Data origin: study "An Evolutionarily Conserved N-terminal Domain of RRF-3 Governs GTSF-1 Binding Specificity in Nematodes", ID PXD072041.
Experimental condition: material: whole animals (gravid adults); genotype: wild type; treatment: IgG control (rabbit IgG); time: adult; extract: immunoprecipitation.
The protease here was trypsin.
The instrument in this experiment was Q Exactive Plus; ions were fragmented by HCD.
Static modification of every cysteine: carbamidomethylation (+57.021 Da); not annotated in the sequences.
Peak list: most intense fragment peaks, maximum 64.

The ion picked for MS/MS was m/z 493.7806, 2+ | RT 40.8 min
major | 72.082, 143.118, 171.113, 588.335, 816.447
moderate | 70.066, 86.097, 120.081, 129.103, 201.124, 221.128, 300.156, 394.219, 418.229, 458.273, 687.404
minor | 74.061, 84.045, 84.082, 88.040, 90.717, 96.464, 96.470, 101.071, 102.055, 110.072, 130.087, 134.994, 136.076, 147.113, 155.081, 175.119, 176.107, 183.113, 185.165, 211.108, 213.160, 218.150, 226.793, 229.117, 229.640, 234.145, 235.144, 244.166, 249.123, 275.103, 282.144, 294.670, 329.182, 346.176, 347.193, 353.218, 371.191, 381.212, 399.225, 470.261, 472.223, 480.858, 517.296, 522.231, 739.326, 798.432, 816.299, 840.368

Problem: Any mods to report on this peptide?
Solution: No modifications to list.

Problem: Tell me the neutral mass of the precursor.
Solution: In daltons, 985.547, from (m/z − 1.00728) × 2.

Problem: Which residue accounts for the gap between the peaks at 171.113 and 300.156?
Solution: Gap 129.043: glutamate (E), residue mass 129.043.

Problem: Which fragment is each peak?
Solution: 147.113: y1 | 218.150: y2 | 347.193: y3 | 418.229: y4 | 517.296: y5 | 588.335: y6 | 294.670: y6 2+ | 687.404: y7 | 816.447: y8 | 171.113: b2 | 300.156: b3 | 399.225: b4 | 470.261: b5 | 129.103: y1-H2O | 130.087: y1-NH3 | 201.124: y2-NH3 | 329.182: y3-H2O | 798.432: y8-H2O | 282.144: b3-H2O | 381.212: b4-H2O | 143.118: a2 | 211.108: int VE-H2O | 229.117: int VE | 371.191: int AVAE | 72.082: imm V | 84.045: imm E-H2O | 84.082: imm K-NH3 | 102.055: imm E

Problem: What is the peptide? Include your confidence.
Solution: AVEVAVAEAK
How sure: 99%

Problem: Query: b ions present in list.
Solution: b2, b3, b4 and b5.

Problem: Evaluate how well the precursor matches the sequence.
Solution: The theoretical value, m/z 493.7795, yields a relative error of +2.3 ppm.

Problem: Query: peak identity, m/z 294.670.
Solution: m/z 294.670 is identified as y6 2+, representing the last 6 residues (AVAEAK), charge 2+.

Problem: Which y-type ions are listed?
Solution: y1, y2, y3, y4, y5, y6, y7 and y8.